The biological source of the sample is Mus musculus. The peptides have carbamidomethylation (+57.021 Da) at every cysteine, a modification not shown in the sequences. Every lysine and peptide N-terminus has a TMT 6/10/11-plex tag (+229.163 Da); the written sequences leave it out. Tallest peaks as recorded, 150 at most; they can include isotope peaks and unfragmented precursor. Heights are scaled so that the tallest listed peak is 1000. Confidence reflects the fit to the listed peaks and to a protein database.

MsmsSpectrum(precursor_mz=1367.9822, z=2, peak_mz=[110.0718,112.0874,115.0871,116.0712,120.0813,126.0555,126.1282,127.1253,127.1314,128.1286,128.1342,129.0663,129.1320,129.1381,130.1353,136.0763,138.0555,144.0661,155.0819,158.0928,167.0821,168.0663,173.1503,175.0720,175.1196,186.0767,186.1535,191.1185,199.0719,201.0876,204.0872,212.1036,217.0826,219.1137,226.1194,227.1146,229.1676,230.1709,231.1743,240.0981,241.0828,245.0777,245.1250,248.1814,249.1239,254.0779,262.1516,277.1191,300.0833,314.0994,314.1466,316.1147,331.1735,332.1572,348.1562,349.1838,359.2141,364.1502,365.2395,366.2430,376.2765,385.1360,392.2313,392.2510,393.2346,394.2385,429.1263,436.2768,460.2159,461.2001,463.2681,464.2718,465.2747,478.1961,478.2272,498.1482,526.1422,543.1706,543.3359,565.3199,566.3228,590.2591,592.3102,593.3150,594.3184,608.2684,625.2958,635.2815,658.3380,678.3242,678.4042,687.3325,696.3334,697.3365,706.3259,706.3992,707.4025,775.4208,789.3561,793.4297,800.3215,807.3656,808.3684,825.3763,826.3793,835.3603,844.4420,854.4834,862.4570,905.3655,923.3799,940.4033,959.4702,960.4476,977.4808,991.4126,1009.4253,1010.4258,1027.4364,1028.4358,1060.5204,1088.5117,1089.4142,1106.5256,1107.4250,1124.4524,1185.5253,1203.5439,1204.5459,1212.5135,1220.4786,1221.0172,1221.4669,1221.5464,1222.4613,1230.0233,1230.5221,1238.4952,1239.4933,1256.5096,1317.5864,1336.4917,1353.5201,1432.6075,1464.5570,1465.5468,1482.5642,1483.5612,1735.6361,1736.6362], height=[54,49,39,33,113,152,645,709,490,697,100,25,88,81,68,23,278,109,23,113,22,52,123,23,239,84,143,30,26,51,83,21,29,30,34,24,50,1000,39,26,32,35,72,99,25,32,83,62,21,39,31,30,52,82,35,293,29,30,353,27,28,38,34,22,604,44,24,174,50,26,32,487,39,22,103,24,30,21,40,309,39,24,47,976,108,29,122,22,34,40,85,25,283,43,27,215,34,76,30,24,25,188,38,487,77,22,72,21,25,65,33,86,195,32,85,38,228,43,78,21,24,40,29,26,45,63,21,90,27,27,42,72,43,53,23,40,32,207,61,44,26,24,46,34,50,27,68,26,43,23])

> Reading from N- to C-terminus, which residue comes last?
Arginine [R].

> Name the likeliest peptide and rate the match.
YAEIS(ph)S(ph)DEDNDS(ph)DEAFESSR - 0.99

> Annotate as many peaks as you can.
112.0874: immonium R-17; 120.0813: immonium F; 126.1282: reporter; 127.1253: reporter; 127.1314: reporter; 128.1286: reporter; 128.1342: reporter; 129.1320: reporter; 129.1381: reporter; 130.1353: reporter; 136.0763: immonium Y; 158.0928: y1-17; 175.0720: internal SS; 175.1196: y1; 191.1185: internal AF-28; 199.0719: internal ES-18; 201.0876: internal AE; 217.0826: internal ES; 219.1137: internal AF; 230.1709: tag ion; 231.1743: tag ion 13C; 245.0777: internal DE; 245.1250: y2-17; 249.1239: internal FE-28; 262.1516: y2; 277.1191: internal FE; 316.1147: internal DEA; 331.1735: y3-18; 332.1572: y3-17; 348.1562: internal EAF; 349.1838: y3; 364.1502: internal FES; 365.2395: a1; 366.2430: a1 13C; 393.2346: b1; 394.2385: b1 13C; 436.2768: a2; 460.2159: y4-18; 461.2001: y4-17; 464.2718: b2; 465.2747: b2 13C; 478.2272: y4; 565.3199: a3; 566.3228: a3 13C; 593.3150: b3; 594.3184: b3 13C; 608.2684: y5-17; 625.2958: y5; 678.3242: y6-18; 678.4042: a4; 696.3334: y6; 697.3365: y6 13C; 706.3992: b4; 707.4025: b4 13C; 775.4208: b5-98; 807.3656: y7-18; 808.3684: y7-18 13C; 825.3763: y7; 826.3793: y7 13C; 923.3799: y8-17; 940.4033: y8; 1009.4253: y9-98; 1010.4258: y9-98 13C; 1124.4524: y10-98; 1238.4952: y11-98; 1239.4933: y11-98 13C; 1353.5201: y12-98; 1482.5642: y13-98; 1483.5612: y13-98 13C